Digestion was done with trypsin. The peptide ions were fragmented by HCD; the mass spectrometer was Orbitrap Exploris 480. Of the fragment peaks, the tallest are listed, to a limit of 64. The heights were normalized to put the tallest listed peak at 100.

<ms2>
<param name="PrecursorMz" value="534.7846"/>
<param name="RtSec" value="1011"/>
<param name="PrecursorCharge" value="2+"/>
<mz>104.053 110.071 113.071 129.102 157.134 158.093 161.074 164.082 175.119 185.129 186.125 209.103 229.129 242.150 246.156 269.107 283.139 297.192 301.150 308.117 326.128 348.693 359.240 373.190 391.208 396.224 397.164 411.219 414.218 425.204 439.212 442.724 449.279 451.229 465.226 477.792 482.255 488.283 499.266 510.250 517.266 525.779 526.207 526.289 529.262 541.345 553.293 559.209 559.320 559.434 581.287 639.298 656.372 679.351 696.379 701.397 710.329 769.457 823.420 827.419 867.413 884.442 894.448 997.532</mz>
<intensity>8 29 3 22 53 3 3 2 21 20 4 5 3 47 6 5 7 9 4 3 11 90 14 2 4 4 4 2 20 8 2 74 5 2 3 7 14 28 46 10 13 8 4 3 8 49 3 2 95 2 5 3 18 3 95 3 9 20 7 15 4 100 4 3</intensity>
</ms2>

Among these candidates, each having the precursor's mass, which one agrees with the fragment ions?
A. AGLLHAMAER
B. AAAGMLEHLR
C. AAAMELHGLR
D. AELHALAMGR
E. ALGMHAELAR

Choose E, ALGMHAELAR. Matched fragment ions of the b and y series: 7 for A, 4 for B, 4 for C, 5 for D and 21 for E.

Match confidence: confident, 99%
Fragment matches: M immonium at 104.05 | H immonium at 110.07 | a2 at 157.13 | y1-NH3 at 158.09 | y1 at 175.12 | b2 at 185.13 | HA internal at 209.10 | y2-NH3 at 229.13 | b3 at 242.15 | y2 at 246.16 | MH internal at 269.11 | GMH internal at 326.13 | y6²⁺ at 348.69 | y3 at 359.24 | b4 at 373.19 | GMHA internal at 397.16 | y7²⁺ at 414.22 | LGMH internal at 439.21 | y8²⁺ at 442.72 | HAEL internal at 451.23 | a5 at 482.26 | y4 at 488.28 | y9²⁺ at 499.27 | b5 at 510.25 | precursor-H2O²⁺ at 525.78 | a6 at 553.29 | y5 at 559.32 | b6 at 581.29 | y6-NH3 at 679.35 | y6 at 696.38 | b7 at 710.33 | b8 at 823.42 | y7 at 827.42 | y8-NH3 at 867.41 | y8 at 884.44 | b9 at 894.45 | y9 at 997.53